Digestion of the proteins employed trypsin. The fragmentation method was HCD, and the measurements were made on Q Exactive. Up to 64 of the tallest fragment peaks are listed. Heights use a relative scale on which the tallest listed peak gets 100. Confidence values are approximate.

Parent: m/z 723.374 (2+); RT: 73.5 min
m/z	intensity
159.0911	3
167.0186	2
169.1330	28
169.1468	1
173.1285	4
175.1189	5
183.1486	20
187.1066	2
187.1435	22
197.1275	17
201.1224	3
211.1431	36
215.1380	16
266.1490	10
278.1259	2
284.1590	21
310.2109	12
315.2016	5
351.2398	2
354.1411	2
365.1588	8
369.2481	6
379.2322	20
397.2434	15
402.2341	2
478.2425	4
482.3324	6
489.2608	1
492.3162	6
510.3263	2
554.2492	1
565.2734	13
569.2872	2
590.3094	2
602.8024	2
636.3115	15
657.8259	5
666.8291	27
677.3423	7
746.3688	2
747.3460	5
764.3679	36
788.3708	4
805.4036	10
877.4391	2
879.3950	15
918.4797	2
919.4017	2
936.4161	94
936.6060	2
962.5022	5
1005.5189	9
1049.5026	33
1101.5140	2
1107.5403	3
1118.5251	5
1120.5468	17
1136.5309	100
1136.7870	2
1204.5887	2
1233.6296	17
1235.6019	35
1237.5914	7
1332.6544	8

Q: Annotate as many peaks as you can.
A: y11 = 1136.5309 | y9 = 936.4161 | y7 = 764.3679 | b2 = 211.1431 | y12 = 1235.6019 | y10 = 1049.5026 | int PV-CO = 169.1330 | y13^2 = 666.8291 | int PVS = 284.1590 | b4-H2O = 379.2322 | a2 = 183.1486 | int PV = 197.1275 | y8 = 879.3950 | y6 = 636.3115 | b4 = 397.2434 | y5 = 565.2734 | b3 = 310.2109 | int PVS-H2O = 266.1490 | y13 = 1332.6544 | y3 = 365.1588 | a4 = 369.2481 | a5 = 482.3324 | b5-H2O = 492.3162 | y13-H2O^2 = 657.8259 | y7-NH3 = 747.3460 | y1 = 175.1189 | y11-H2O = 1118.5251 | int SL-CO = 173.1285 | y4 = 478.2425 | int SL = 201.1224 | int PVSLGD = 569.2872 | int VS = 187.1066 | y2 = 278.1259 | b5 = 510.3263

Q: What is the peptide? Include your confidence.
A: LPVSLGDQASISCR (high, 99%)

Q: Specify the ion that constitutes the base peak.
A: Ion: y11. m/z: 1136.5309. Corresponds to the last 11 residues (SLGDQASISCR), charge 1+.

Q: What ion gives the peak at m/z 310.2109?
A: The m/z 310.2109 peak is b3, meaning the first 3 residues (LPV), charge 1+.